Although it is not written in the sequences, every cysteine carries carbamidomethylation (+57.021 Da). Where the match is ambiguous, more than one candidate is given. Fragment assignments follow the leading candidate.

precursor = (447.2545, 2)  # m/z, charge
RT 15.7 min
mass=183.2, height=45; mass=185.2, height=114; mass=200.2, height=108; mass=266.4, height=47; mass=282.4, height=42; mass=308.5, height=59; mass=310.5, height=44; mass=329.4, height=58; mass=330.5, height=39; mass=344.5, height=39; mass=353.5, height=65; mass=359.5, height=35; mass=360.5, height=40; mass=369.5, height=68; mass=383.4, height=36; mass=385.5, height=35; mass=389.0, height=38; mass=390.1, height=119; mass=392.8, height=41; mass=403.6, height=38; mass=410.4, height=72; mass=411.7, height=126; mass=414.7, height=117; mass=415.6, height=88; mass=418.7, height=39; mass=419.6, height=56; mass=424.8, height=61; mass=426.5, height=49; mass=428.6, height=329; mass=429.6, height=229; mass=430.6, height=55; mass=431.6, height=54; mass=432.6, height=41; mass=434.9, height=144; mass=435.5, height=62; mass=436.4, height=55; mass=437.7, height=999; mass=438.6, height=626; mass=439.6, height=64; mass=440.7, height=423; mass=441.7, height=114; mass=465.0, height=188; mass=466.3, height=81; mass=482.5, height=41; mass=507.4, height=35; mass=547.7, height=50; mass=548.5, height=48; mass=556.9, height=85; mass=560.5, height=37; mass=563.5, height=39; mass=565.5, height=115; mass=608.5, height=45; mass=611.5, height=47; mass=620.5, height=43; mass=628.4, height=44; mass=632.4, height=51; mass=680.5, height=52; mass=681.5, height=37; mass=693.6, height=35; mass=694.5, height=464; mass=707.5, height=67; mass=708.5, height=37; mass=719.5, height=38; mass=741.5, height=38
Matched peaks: {"266.4": "y2", "466.3": "y4", "565.5": "y5", "694.5": "y6", "200.2": "b2", "628.4": "b6", "741.5": "b7", "183.2": "b2-NH3"}
Call: AQEVAELK(+6), probability 99%
Modified residues: a heavy SILAC label on K8
Chemical formula: C32[13C]6H66N10O14
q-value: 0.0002
From protein: pre-rRNA 2'-O-ribose RNA methyltransferase FTSJ3 (FTSJ3, Q8IY81)
Taxon: Homo sapiens
Measured neutral mass: 892.494 Da
Residues the ladder does not order: A1-Q2, A5-E6

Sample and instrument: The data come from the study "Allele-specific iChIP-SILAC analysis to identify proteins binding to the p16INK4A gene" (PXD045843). The sample under study is from Homo sapiens. SILAC heavy/light cells mixed, anti-FLAG iChIP, short SDS-PAGE cut into 6 gel pieces, in-gel trypsin digestion; nano-LC C18 reversed phase on LTQ Orbitrap Velos. The digest was prepared with trypsin. Acquisition details: instrument LTQ Orbitrap Velos, fragmentation CID. Expect fragment mass errors of up to 0.5 m/z.